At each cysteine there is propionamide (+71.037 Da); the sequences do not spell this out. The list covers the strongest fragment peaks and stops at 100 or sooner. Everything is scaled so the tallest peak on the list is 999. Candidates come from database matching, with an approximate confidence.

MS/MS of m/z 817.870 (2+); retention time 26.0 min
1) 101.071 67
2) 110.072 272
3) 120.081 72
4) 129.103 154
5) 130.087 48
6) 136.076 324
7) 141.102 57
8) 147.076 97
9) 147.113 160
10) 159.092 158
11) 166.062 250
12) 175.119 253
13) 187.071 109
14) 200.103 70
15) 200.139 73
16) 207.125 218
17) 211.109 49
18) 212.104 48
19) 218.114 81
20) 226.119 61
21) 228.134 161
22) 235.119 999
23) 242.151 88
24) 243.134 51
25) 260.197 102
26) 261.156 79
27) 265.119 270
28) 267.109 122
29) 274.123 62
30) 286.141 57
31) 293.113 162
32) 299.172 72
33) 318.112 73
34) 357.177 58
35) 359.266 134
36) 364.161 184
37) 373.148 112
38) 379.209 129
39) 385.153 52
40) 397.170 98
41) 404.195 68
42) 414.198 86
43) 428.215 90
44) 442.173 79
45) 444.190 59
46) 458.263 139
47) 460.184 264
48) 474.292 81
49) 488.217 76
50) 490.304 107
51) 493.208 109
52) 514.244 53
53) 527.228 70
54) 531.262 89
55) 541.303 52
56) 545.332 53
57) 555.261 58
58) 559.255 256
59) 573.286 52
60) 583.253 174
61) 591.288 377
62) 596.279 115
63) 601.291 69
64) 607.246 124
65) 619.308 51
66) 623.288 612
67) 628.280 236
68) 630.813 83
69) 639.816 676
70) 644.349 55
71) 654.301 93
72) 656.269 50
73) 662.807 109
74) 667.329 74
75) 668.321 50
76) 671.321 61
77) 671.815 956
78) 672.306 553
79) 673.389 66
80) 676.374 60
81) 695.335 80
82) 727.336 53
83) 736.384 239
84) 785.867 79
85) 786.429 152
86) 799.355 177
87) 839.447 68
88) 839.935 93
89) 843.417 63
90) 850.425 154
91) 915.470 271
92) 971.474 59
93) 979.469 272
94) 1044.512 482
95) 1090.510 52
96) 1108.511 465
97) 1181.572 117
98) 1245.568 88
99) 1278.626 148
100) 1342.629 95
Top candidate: YEPHEENPM[+15.9949]LGFR [confident]
Elemental formula: C72H103N19O23S; Calculated monoisotopic mass: 1633.7195 Da; Explained intensity: 48%; Neutral mass: 1633.725 Da
Peak assignments:
| m/z | ion |
|---|---|
| 671.815 | y11^2 |
| 639.816 | y11-CH4SO^2 |
| 623.288 | y10^2 |
| 1044.512 | y9-CH4SO |
| 1108.511 | y9 |
| 591.288 | y10-CH4SO^2 |
| 136.076 | imm Y |
| 110.072 | imm H |
| 979.469 | y8 |
| 915.470 | y8-CH4SO |
| 265.119 | a2 |
| 175.119 | y1 |
| 736.384 | y6 |
| 364.161 | EPH internal |
| 293.113 | b2 |
| 850.425 | y7 |
| 786.429 | y7-CH4SO |
| 1278.626 | y11-CH4SO |
| 379.209 | y3 |
| 607.246 | PHEEN internal |
| 1181.572 | y10-CH4SO |
| 493.208 | EPHE internal |
| 662.807 | y11-H2O^2 |
| 1342.629 | y11 |
| 1245.568 | y10 |
| 785.867 | prec-CH4SO^2 |
| 120.081 | imm F |
| 527.228 | b4 |
| 727.336 | y12-H2O^2 |
| 1090.510 | y9-H2O |
| 656.269 | b5 |

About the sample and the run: The protease here was trypsin. Instrument of acquisition: Q Exactive.